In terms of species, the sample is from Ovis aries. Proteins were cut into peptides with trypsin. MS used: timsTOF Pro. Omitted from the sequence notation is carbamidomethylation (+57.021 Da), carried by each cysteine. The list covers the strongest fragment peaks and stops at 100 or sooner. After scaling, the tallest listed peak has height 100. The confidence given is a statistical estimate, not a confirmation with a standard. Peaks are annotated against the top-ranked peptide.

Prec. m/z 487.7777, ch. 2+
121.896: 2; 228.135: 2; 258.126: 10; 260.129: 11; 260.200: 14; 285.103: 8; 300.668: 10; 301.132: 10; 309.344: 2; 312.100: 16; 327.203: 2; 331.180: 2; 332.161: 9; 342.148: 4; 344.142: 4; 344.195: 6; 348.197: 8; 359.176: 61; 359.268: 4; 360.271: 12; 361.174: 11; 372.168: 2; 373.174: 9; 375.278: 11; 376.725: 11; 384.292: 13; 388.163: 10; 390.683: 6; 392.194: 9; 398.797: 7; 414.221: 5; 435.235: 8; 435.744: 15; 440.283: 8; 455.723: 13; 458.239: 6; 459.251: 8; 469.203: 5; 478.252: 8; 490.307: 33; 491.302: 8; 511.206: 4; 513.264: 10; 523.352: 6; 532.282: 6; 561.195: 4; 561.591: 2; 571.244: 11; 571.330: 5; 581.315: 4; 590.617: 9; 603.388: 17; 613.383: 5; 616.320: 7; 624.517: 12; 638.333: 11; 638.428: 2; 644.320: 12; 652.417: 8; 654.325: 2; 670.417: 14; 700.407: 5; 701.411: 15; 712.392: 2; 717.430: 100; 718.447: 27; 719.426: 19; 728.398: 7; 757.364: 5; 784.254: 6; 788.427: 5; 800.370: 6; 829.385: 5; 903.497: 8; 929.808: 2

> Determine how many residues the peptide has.
It contains 8 residues.

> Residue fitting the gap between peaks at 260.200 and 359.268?
Difference 99.068, in line with valine (V) (residue mass 99.068).

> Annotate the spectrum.
260.200 (y2 +LK), 359.268 (y3 +V), 490.307 (y4 +M), 603.388 (y5 +I), 717.430 (y6 +N), 903.497 (y7 +W), 258.126 (b2 +AW), 372.168 (b3 +N), 700.407 (y6-NH3), 359.176 (internal NIM)

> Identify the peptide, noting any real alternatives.
AWNIMVLK [confident, 99%]

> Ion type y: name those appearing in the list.
y2, y3, y4, y5, y6 and y7.

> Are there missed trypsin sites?
It has none.